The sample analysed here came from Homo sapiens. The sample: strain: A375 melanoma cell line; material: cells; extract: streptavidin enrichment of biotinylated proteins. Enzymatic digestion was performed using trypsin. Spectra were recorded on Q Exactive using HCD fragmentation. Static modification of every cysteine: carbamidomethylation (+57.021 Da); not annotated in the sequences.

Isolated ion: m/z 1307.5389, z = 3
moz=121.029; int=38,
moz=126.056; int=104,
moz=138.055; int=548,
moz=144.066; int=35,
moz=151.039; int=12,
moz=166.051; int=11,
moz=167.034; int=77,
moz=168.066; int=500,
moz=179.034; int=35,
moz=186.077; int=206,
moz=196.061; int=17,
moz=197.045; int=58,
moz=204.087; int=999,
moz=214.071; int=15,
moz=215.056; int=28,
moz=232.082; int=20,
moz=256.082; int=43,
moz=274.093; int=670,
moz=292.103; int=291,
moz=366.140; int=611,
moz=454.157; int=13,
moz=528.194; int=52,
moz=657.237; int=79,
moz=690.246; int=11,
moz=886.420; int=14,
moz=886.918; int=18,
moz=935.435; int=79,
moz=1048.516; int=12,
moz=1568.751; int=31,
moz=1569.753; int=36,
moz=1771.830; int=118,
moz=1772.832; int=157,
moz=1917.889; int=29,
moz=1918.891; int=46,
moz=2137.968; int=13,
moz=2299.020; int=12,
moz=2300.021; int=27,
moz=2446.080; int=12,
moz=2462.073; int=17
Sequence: unknown